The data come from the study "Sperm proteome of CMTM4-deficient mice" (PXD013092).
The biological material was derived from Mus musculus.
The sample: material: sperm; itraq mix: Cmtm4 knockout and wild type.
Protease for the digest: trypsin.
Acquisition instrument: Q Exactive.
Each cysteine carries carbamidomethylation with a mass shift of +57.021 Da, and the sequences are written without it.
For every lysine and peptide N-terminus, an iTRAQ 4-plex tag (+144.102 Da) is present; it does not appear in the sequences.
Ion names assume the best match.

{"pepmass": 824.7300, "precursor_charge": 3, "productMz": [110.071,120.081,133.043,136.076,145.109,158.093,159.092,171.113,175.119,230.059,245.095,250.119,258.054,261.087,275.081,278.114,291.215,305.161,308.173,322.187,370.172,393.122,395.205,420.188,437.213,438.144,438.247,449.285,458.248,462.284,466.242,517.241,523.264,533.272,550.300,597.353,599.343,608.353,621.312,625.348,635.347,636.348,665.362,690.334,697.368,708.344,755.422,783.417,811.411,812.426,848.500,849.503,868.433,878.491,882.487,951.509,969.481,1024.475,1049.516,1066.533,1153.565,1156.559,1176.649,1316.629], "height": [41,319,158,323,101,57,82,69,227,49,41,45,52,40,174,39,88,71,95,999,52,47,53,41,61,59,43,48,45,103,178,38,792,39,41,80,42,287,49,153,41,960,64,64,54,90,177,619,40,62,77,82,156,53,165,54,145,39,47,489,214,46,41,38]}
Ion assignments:
175.119  y1
322.187  y2
437.213  y3
550.300  y4
697.368  y5
811.411  y6
868.433  y7
969.481  y8
1066.533  y9
1153.565  y10
1316.629  y11
308.173  b1
395.205  b2
466.242  b3
523.264  b4
636.348  b5
783.417  b6
882.487  b7
1156.559  b9
158.093  y1-NH3
305.161  y2-NH3
420.188  y3-NH3
533.272  y4-NH3
1049.516  y9-NH3
438.247  a3
608.353  a5
755.422  a6
171.113  GL internal
250.119  NY-CO internal
275.081  CN internal
278.114  NY internal
370.172  PTGN internal
438.144  CNY internal
517.241  PTGNF internal
120.081  imm. F
133.043  imm. C(cam)
136.076  imm. Y
145.109  intact tag
ID: YSAGLFVCNYSPTGNFLDFR, 99%
PTMs: only the fixed ones; Chemical formula: C111[13C]3H162N27[15N]O32S; Monoisotopic mass: 2471.1702 Da; Precursor mass error: -0.8 ppm; Share of listed intensity explained: 82%; Backbone bonds with an ion: 18 of 19; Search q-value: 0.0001